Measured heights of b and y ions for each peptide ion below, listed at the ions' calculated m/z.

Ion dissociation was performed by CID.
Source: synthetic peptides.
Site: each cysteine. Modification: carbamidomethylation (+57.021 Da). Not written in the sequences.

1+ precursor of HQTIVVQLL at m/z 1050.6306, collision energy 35
(367.172, 2) = b3
(373.245, 1) = y3
(472.313, 1) = y4
(480.257, 4) = b4
(571.381, 1) = y5
(579.325, 21) = b5
(678.393, 30) = b6
(684.465, 2) = y6
(785.513, 3) = y7
(806.452, 37) = b7
(913.572, 2) = y8
(919.536, 100) = b8

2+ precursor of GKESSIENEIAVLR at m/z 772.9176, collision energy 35
(288.203, 11) = y2
(315.166, 14) = b3
(366.182, 1) = b7^2
(387.271, 15) = y3
(402.198, 8) = b4
(407.743, 1) = y7^2
(423.204, 2) = b8^2
(458.309, 35) = y4
(472.264, 3) = y8^2
(489.230, 7) = b5
(544.267, 7) = b10^2
(571.393, 28) = y5
(572.322, 9) = y10^2
(602.314, 19) = b6
(629.320, 2) = b12^2
(685.862, 3) = b13^2
(700.435, 17) = y6
(731.357, 16) = b7
(744.407, 30) = y13^2
(814.478, 38) = y7
(845.400, 7) = b8
(943.521, 100) = y8
(974.443, 10) = b9
(1056.605, 37) = y9
(1087.527, 20) = b10
(1143.637, 45) = y10
(1158.564, 14) = b11
(1230.669, 52) = y11
(1257.632, 19) = b12
(1359.711, 40) = y12
(1370.716, 16) = b13

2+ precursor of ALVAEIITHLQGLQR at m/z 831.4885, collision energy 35
(284.197, 5) = b3
(303.178, 3) = y2
(355.234, 3) = b4
(416.262, 2) = y3
(426.246, 3) = y7^2
(473.283, 28) = y4
(476.770, 3) = y8^2
(484.277, 17) = b5
(531.321, 1) = b10^2
(533.312, 2) = y9^2
(589.854, 8) = y10^2
(595.351, 6) = b11^2
(597.361, 25) = b6
(601.342, 32) = y5
(623.861, 1) = b12^2
(654.375, 7) = y11^2
(680.403, 5) = b13^2
(689.894, 22) = y12^2
(710.445, 13) = b7
(714.426, 44) = y6
(739.428, 18) = y13^2
(744.433, 2) = b14^2
(795.970, 8) = y14^2
(811.492, 7) = b8
(851.485, 63) = y7
(948.551, 13) = b9
(952.532, 100) = y8
(1061.635, 24) = b10
(1065.616, 87) = y9
(1178.700, 32) = y10
(1189.694, 26) = b11
(1246.715, 3) = b12
(1307.743, 14) = y11
(1359.799, 6) = b13
(1378.780, 8) = y12
(1477.849, 2) = y13
(1487.858, 8) = b14
(1590.933, 1) = y14